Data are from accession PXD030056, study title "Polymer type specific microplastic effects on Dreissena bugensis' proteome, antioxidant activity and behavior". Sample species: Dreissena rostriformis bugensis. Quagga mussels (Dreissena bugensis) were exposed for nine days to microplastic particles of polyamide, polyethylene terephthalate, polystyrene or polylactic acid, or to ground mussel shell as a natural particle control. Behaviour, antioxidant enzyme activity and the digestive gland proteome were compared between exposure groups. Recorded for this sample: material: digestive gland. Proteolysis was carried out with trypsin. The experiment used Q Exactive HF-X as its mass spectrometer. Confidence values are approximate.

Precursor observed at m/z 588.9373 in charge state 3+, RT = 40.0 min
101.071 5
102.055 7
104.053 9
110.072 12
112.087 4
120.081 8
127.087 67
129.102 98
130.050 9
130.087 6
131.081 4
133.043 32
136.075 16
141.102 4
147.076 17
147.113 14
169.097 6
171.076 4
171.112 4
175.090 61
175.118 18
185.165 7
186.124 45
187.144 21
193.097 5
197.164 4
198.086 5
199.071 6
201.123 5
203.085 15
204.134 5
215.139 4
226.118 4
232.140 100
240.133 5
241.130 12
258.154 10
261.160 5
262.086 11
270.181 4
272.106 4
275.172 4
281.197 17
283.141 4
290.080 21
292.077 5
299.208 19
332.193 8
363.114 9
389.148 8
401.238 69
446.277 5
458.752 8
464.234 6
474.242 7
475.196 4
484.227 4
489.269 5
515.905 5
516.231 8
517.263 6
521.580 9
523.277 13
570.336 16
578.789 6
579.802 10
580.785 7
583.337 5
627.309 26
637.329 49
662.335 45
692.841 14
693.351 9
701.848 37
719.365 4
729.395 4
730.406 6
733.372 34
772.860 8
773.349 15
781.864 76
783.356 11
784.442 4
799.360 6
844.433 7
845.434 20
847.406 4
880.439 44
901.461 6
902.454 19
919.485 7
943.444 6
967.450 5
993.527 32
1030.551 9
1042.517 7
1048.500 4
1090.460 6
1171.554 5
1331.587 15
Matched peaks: 102.055 imm. E | 104.053 imm. M | 112.087 imm. R-NH3 | 133.043 imm. C(cam) | 175.090 a2 | 175.118 y1 | 203.085 b2 | 232.140 y2 | 363.114 b3 | 389.148 int. C[Carbamidomethyl]EV | 401.238 y7 2+ | 458.752 y8 2+ | 521.580 y13 3+ | 523.277 y9 2+ | 578.789 y10-H2O 2+ | 637.329 y11 2+ | 692.841 y12-H2O 2+ | 701.848 y12 2+ | 772.860 y13-H2O 2+ | 773.349 y13-NH3 2+ | 781.864 y13 2+ | 784.442 y7-NH3
Best candidate: AMC[Carbamidomethyl]EVEEDKRGIDGR, probability 99%
Modifications: carbamidomethylation on C3
Chemical formula: C69H117N23O27S2
Calculated mass: 1763.7931 Da
Bonds covered: 8 of 14
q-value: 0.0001
Order taken from the database: A1-M2, V5-E6, K9-D13
Likely interfering peptide: GKLFAPTSTEK, 2+, precursor 589.82. Ions: 147.113 y1 | 186.124 b2 | 299.208 b3 | 446.277 b4 | 464.234 y4 | 662.335 y6 | 733.372 y7 | 880.439 y8 | 993.527 y9